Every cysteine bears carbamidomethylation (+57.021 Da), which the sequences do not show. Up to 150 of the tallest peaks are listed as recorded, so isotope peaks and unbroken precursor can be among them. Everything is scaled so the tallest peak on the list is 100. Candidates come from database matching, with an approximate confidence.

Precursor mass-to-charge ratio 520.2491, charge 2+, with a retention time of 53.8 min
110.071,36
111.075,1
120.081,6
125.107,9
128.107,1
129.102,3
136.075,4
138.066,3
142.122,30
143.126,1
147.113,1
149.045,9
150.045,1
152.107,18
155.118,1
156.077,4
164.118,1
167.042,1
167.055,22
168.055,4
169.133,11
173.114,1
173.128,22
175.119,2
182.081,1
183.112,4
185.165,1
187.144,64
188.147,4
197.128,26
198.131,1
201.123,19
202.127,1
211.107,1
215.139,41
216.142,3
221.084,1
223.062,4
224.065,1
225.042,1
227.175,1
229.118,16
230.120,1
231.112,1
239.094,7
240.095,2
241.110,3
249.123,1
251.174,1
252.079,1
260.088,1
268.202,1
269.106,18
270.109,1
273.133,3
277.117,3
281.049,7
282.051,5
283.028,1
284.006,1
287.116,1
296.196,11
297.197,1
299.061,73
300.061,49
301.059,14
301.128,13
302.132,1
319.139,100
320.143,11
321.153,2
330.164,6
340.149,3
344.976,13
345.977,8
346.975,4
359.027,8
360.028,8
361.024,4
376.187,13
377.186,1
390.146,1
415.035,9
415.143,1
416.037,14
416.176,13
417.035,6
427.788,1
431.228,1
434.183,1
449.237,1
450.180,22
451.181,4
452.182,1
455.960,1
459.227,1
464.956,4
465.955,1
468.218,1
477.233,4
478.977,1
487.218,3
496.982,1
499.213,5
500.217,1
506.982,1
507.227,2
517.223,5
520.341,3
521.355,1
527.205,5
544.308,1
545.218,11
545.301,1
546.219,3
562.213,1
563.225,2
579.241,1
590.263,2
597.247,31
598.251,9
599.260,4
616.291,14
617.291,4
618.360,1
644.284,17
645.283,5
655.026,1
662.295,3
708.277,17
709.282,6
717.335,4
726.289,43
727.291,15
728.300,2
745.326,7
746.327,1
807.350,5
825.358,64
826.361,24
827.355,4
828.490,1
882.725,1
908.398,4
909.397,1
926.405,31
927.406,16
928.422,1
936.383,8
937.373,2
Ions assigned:
mz,ion
110.071,imm(H)
111.075,imm(H) 13C
120.081,imm(F)
136.075,imm(Y)
173.128,internal TV-CO
182.081,y1
183.112,internal TV-H2O
187.144,a2
188.147,a2 13C
197.128,b2-H2O
198.131,b2-H2O 13C
201.123,internal TV
202.127,internal TV 13C
211.107,internal VE-H2O
215.139,b2
216.142,b2 13C
229.118,internal VE
230.120,internal VE 13C
241.110,internal MH-CO
249.123,internal EF-CO
269.106,internal MH
270.109,internal MH 13C
277.117,internal EF
296.196,b3-H2O
297.197,b3-H2O 13C
301.128,y2-H2O
302.132,y2-H2O 13C
319.139,y2
320.143,y2 13C
330.164,internal TVE
376.187,internal VEF
377.186,internal VEF 13C
416.176,internal FMH
450.180,y3
451.181,y3 13C
452.182,y3 13C2
477.233,internal TVEF
507.227,internal VEFM
545.218,internal EFMH
546.219,internal EFMH 13C
579.241,y4-H2O
597.247,y4
598.251,y4 13C
599.260,y4 13C2
708.277,y5-H2O
709.282,y5-H2O 13C
726.289,y5
727.291,y5 13C
728.300,y5 13C2
807.350,y6-H2O
825.358,y6
826.361,y6 13C
908.398,y7-H2O
909.397,y7-H2O 13C
926.405,y7
927.406,y7 13C
Peptide candidates:
1. LTVEFMHY [0.99]
PTMs: none
Chemical formula: C49H70N10O13S
Calculated monoisotopic mass: 1038.4845 Da
Error: -0.8 ppm
Share of listed intensity explained: 60%
Cleavages seen: 7 of 7
Organism: Homo sapiens

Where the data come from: organism=Homo sapiens. Fragmentation = HCD.